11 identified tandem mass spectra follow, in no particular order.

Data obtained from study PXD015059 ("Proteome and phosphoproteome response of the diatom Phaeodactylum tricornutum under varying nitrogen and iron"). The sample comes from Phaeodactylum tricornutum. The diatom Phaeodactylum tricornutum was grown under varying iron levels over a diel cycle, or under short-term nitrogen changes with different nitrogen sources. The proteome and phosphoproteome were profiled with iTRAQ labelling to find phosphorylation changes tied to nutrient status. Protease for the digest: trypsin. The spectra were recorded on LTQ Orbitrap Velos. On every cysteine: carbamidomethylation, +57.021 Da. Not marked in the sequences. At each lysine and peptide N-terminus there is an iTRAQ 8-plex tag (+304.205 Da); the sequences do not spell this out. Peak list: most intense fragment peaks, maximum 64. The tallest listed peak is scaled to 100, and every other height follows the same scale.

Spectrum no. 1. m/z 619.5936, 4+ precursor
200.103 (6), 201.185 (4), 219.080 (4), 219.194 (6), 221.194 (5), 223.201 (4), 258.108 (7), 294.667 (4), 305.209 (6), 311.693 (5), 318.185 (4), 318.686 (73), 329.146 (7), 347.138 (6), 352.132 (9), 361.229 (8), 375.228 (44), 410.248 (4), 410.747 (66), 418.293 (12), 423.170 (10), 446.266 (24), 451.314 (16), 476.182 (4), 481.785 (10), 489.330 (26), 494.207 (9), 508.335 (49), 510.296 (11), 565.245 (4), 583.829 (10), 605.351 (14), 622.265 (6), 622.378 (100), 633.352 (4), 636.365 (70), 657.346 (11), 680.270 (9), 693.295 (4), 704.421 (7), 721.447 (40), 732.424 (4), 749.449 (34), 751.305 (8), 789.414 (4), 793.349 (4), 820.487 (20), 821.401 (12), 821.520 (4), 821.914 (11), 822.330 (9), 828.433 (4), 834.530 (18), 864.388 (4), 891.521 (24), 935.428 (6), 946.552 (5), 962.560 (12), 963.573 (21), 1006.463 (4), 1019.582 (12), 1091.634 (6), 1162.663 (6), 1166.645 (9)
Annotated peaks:
200.103,AQ internal
219.080,AM[Oxidation] internal
258.108,QE internal
305.209,whole tag
311.693,y3^2
329.146,AQE internal
347.138,M[Oxidation]AQ internal
352.132,GFM[Oxidation] internal
361.229,y4^2
418.293,b1
423.170,AGFM[Oxidation] internal
451.314,y1
489.330,b2
494.207,FM[Oxidation]AQ internal
508.335,y2
605.351,y3-NH3
622.378,y3
636.365,b3
704.421,y4-NH3
721.447,y4
749.449,b4
820.487,b5
828.433,y13^2
834.530,y5
891.521,b6
946.552,y6-NH3
962.560,b7
963.573,y6
1019.582,b8
1091.634,y7
1162.663,y8
1166.645,b9
Best hit: LAM[Oxidation]LAAAGFM[Oxidation]AQELVNGK
Estimated confidence: 0.99
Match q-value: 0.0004 | Source protein: Uncharacterized protein (PTTT1_LOCUS39300, A0A8J9SEX7)

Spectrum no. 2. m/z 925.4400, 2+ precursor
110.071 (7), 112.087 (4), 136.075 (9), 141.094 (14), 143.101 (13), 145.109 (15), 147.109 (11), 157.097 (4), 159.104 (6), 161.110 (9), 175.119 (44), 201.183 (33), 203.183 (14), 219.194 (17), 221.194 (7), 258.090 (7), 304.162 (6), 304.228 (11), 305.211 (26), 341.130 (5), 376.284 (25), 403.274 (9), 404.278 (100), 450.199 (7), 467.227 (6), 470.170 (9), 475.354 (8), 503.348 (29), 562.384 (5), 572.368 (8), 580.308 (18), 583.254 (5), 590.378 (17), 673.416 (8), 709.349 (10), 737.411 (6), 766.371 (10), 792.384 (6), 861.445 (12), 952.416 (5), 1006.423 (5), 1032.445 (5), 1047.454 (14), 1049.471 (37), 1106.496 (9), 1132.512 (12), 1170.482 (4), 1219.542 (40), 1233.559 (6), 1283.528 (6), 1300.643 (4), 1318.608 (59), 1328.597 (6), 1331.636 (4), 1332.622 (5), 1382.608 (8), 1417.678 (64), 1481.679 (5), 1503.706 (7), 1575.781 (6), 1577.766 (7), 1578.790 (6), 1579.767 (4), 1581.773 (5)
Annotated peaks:
112.087,immonium R-NH3
136.075,immonium Y
175.119,y1
304.162,y2
305.211,whole tag
376.284,a1
404.278,b1
450.199,y3-NH3
467.227,y3
475.354,a2
503.348,b2
562.384,a3
572.368,b3-H2O
580.308,y4
590.378,b3
673.416,b4-CH4SO
709.349,y5
737.411,b4
792.384,y6-CH4SO
952.416,y7-CH4SO
1049.471,y8-CH4SO
1283.528,y10-CH4SO
1382.608,y11-CH4SO
Best hit: VVSM[Oxidation]PCM[Oxidation]ELYER
Estimated confidence: 0.99
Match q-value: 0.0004

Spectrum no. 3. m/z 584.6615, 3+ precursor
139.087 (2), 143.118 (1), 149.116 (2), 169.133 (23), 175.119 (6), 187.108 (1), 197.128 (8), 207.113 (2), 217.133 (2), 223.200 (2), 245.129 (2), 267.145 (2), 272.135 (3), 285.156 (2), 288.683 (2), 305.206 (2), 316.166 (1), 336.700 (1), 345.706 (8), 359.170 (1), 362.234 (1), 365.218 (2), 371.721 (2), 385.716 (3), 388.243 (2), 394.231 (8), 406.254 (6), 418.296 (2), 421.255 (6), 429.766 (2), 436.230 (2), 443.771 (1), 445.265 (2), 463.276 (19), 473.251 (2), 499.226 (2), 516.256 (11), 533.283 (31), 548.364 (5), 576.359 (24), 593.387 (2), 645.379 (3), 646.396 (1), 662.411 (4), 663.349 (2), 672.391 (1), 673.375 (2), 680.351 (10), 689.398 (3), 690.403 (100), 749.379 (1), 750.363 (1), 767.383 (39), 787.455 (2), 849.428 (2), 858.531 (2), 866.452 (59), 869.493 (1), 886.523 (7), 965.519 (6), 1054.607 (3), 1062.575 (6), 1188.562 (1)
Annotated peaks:
169.133,PV-CO internal
175.119,y1
187.108,VS internal
197.128,PV internal
217.133,FP-CO internal
245.129,FP internal
267.145,y4^2
272.135,y2-NH3
285.156,GLN internal
359.170,PFN internal
436.230,y3
516.256,y4-NH3
533.283,y4
662.411,a4
672.391,b4-H2O
673.375,b4-NH3
680.351,y5
690.403,b4
749.379,y6-H2O
750.363,y6-NH3
767.383,y6
787.455,b5
849.428,y7-NH3
858.531,a6
866.452,y7
886.523,b6
965.519,y8
1062.575,y9
Best hit: TGLNPVVSFPFNR
Estimated confidence: 0.99
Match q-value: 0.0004 | Source protein: Uncharacterized protein (PHATRDRAFT_55010, B7G9R3)

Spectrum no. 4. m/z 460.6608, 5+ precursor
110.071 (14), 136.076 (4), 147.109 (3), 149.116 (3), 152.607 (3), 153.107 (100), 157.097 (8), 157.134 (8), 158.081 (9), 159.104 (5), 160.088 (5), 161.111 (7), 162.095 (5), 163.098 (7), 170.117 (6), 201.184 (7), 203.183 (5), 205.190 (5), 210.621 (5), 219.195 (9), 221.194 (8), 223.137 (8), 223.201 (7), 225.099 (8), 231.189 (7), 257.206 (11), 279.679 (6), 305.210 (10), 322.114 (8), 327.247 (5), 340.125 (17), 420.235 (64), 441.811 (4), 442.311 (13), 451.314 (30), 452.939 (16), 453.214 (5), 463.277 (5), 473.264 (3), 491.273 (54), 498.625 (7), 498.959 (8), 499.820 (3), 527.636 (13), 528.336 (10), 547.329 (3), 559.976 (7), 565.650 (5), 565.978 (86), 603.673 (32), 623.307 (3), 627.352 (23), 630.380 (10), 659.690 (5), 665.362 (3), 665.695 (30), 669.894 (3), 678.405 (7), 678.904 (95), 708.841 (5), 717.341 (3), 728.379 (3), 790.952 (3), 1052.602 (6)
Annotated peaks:
110.071,immonium H
225.099,SH internal
305.210,whole tag
322.114,DSH-H2O internal
340.125,DSH internal
420.235,b1
442.311,y2^2
451.314,y1
452.939,y7^3
463.277,a2
473.264,b2-H2O
491.273,b2
498.625,y8^3
498.959,y8^3+i
499.820,y3^2
527.636,y9^3
528.336,y4^2
565.978,y10^3
603.673,y11^3
627.352,y12^3
630.380,y6^2
669.894,y7-H2O^2
678.904,y7^2
708.841,b11^2
790.952,y9^2
Best hit: DALDSHPGFGDKK
Estimated confidence: 0.99
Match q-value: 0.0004 | Source protein: Delta-aminolevulinic acid dehydratase (PTTT1_LOCUS27502, A0A8J9TEJ3)

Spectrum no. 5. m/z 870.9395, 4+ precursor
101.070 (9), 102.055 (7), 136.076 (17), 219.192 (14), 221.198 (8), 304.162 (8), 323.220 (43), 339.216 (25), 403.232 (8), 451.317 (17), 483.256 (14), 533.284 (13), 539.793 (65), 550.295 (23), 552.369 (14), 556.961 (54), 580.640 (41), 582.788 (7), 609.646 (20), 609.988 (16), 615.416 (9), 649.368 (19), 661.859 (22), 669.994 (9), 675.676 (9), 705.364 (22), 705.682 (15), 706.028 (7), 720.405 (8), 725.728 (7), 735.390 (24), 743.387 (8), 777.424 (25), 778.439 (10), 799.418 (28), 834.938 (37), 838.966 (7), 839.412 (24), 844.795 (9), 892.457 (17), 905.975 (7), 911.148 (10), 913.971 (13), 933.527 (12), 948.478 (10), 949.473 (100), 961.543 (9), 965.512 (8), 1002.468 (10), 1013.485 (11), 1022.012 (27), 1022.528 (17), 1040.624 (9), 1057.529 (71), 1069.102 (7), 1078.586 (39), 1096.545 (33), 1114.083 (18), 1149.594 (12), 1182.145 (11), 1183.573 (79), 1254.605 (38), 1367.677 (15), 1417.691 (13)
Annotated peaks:
101.070,immonium Q
102.055,immonium E
304.162,y2
403.232,y3
483.256,b5^2
539.793,b6^2
550.295,y4
649.368,y5
661.859,b8^2
720.405,y6
735.390,b9^2
777.424,y7
799.418,b10^2
834.938,b11^2
892.457,y8
913.971,b13^2
948.478,b5-NH3
949.473,y9
965.512,b5
1013.485,b15-NH3^2
1022.012,b15^2
1057.529,b16^2
1078.586,b6
1096.545,y10
1114.083,b17^2
1149.594,b18^2
1183.573,y11
1254.605,y12
1367.677,y13
Best hit: RM[Oxidation]EDLIPFFQAASSEALASFGDGAVFVER
Estimated confidence: 0.99
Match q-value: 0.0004 | Source protein: pyruvate carboxylase (PYC2, B7GA98)

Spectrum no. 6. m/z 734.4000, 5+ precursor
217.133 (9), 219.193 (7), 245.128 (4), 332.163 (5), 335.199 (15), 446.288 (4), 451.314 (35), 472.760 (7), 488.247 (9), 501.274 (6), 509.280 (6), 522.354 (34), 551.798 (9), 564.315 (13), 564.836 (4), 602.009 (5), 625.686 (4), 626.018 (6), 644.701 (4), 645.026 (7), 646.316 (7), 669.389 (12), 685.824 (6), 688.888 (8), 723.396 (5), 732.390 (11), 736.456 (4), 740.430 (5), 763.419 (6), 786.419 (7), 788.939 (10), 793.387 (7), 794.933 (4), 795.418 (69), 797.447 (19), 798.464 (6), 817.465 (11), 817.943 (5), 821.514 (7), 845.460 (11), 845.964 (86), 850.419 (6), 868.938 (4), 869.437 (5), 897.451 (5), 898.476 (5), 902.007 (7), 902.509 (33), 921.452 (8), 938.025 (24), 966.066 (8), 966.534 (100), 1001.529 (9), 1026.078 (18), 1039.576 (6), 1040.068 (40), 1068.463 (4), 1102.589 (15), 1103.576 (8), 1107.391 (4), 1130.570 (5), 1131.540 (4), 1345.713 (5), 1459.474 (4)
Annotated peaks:
217.133,FP-CO internal
245.128,FP internal
335.199,y3^2
451.314,y1
472.760,y6^2
488.247,PFSGV internal
501.274,y7^2
522.354,y2
551.798,y8^2
564.836,b4^2
669.389,y3
688.888,b6^2
723.396,y4-NH3
732.390,b7^2
740.430,y4
763.419,y13-CH4SO^2
786.419,y13-H2O^2
788.939,b8^2
795.418,y13^2
797.447,y5
817.465,b9^2
845.964,b10^2
868.938,y14^2
869.437,y14^2+i
897.451,y15^2
902.509,b11^2
938.025,b12^2
966.534,b13^2
1001.529,y7
1040.068,b14^2
1102.589,y8
1345.713,y11
Best hit: EFKDTFSLGGLAGFPFSGVTGFGAM[Oxidation]AK
Estimated confidence: 0.99
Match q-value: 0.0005 | Source protein: Limiting CO2-inducible protein B/C beta carbonyic anhydrase domain-containing protein (pt43233, A0A173LZ50)

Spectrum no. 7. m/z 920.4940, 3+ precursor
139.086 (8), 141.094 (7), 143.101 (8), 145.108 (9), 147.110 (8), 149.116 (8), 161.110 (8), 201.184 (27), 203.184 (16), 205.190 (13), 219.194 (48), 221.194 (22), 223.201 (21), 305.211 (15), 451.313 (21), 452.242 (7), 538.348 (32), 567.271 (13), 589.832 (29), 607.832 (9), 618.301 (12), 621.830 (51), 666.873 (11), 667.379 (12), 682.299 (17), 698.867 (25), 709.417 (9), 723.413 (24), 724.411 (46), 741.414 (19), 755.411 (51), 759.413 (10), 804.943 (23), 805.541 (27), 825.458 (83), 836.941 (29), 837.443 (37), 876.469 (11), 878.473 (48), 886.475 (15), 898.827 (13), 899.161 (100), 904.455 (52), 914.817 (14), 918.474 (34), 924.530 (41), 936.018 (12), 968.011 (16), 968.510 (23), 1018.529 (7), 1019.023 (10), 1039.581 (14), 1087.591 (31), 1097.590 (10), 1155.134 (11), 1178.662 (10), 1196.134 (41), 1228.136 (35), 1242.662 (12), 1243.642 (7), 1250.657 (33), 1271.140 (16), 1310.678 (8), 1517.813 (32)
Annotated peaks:
305.211,whole tag
451.313,y1
452.242,b1
538.348,y2
567.271,b2
618.301,b3-CH4SO
621.830,b5^2
682.299,b3
698.867,b7^2
724.411,y4
755.411,b8^2
759.413,y11^2
825.458,y5
836.941,b9^2
837.443,b9^2+i
899.161,prec-CH4SO^3
914.817,prec-NH3^3
918.474,b10^2
924.530,y6
968.011,b11^2
968.510,b11^2+i
1018.529,b12^2
1019.023,b12^2+i
1039.581,y13^2
1087.591,y7
1178.662,b5-CH4SO
1242.662,b5
1250.657,y8
1517.813,y11
Best hit: M[Oxidation]DDKQPGIYYVTGESK
Estimated confidence: 0.99
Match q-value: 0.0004 | Source protein: Heat shock protein 90 (Q5DK78)

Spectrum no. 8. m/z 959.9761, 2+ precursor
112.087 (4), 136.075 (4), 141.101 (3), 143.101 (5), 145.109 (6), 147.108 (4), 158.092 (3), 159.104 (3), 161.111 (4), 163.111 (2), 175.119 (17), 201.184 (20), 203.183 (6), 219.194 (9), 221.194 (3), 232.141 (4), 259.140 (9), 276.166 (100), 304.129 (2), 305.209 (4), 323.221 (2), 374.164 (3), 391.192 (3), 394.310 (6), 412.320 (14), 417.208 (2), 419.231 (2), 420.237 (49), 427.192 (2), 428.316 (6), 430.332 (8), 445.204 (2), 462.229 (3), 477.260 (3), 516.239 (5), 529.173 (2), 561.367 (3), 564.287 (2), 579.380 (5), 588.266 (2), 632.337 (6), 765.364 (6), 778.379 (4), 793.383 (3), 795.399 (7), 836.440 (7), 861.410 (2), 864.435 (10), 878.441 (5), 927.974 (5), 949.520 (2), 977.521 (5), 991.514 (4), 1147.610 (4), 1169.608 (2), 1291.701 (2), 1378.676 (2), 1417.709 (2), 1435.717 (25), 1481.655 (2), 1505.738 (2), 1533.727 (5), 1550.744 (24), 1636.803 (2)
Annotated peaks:
112.087,immonium R-NH3
136.075,immonium Y
158.092,y1-NH3
175.119,y1
259.140,y2-NH3
276.166,y2
374.164,y3-NH3
391.192,y3
420.237,b1
445.204,y4-NH3
462.229,y4
477.260,b2
564.287,b3
632.337,y6
765.364,b6
778.379,y7-NH3
795.399,y7
836.440,a7
864.435,b7
927.974,prec-CH4SO^2
949.520,a8
977.521,b8
991.514,y9-CH4SO
1147.610,y11-CH4SO
1435.717,y15-CH4SO
Best hit: DGSGSGVLM[Oxidation]YGLADTR
Estimated confidence: 0.99
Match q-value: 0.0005 | Source protein: Iron starvation induced protein (ISIP2A, B7FYL2)

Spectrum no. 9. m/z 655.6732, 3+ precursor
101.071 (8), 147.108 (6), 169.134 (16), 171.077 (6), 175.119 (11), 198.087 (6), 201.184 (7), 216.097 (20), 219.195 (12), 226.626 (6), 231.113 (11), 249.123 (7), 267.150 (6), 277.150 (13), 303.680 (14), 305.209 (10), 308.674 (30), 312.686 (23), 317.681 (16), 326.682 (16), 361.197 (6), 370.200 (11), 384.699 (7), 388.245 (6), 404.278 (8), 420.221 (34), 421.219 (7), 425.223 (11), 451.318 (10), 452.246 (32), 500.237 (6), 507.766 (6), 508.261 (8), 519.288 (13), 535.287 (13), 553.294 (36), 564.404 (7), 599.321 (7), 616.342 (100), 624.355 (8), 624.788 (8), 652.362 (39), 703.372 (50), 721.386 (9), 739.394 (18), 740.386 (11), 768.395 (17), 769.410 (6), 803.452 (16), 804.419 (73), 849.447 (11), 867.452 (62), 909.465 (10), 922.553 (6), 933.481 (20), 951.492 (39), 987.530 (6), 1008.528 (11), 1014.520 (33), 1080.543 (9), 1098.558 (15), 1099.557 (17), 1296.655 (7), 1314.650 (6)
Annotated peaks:
101.071,immonium Q
175.119,y1
198.087,SQ-H2O internal
216.097,SQ internal
231.113,FT-H2O internal
249.123,FT internal
308.674,y6^2
420.221,y4
452.246,b1
519.288,y5
535.287,b2-H2O
553.294,b2
616.342,y6
652.362,b3
703.372,y7
721.386,b4-H2O
739.394,b4
803.452,b5-CH4SO
804.419,y8
849.447,b5-H2O
867.452,b5
933.481,y9-H2O
951.492,y9
1014.520,b6
1080.543,y10-H2O
1098.558,y10
1099.557,y10+i
Best hit: M[Oxidation]TVSQFFTSPVASSR
Estimated confidence: 0.99
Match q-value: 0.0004 | Source protein: AAA+ ATPase domain-containing protein (PHATRDRAFT_44478, B7FU93)

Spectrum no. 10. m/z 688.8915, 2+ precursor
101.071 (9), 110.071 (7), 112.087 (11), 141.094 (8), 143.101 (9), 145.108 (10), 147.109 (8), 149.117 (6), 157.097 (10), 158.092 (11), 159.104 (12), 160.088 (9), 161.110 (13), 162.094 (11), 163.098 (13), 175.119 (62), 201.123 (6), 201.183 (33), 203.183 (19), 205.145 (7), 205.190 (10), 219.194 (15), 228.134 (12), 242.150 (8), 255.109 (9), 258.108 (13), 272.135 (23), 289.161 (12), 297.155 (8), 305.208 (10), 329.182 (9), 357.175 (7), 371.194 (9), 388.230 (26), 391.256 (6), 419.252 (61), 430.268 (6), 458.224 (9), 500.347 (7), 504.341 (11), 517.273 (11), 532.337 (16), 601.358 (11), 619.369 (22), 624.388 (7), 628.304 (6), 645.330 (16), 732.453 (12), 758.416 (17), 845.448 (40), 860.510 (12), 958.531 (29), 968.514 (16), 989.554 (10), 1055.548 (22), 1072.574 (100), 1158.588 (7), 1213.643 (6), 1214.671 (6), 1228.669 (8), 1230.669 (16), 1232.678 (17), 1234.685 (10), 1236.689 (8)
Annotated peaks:
101.071,immonium Q
112.087,immonium R-NH3
158.092,y1-NH3
175.119,y1
201.123,LS internal
242.150,LQ internal
258.108,QE internal
272.135,y2-NH3
289.161,y2
329.182,SLQ internal
357.175,QEV internal
371.194,y6-NH3^2
388.230,y3
391.256,a1
419.252,b1
458.224,SLQE internal
504.341,a2
517.273,y4
532.337,b2
601.358,b3-H2O
619.369,b3
628.304,y5-NH3
645.330,y5
732.453,b4
758.416,y6
845.448,y7
860.510,b5
958.531,y8
989.554,b6
Best hit: NLSLQEVNR
Estimated confidence: 0.99
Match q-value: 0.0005 | Source protein: Cell division protein FtsZ (PTTT1_LOCUS50652, A0A8J9TYS6)

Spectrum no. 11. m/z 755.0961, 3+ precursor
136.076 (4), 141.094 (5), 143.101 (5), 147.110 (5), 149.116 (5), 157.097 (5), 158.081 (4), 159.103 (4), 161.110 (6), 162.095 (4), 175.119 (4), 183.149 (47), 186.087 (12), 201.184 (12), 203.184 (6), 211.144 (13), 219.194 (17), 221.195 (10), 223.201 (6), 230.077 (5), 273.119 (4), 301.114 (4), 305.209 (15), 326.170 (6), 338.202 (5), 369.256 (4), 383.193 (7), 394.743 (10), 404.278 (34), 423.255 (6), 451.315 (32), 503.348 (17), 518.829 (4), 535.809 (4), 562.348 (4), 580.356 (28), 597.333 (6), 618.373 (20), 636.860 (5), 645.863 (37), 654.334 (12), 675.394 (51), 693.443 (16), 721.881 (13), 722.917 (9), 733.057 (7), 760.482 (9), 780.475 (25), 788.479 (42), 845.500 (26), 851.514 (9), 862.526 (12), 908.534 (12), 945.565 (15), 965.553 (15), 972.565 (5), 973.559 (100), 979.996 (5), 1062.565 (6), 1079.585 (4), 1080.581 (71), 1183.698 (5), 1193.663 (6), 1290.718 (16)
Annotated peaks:
183.149,PI-CO internal
186.087,GQ internal
211.144,PI internal
230.077,DGG internal
273.119,GGAS internal
301.114,DGGA internal
305.209,whole tag
326.170,PID internal
383.193,PIDG internal
404.278,b1
451.315,y1
503.348,b2
562.348,y2-H2O
580.356,y2
597.333,y9^2
618.373,b3
636.860,y10-H2O^2
645.863,y10^2
675.394,b4
693.443,y3
760.482,a5
780.475,y4
788.479,b5
845.500,b6
851.514,y5
908.534,y6
945.565,a7
965.553,y7
973.559,b7
1062.565,y8-H2O
1080.581,y8
1183.698,b9
1193.663,y9
1290.718,y10
Best hit: VVDGIGQPIDGGASLEK
Estimated confidence: 0.99
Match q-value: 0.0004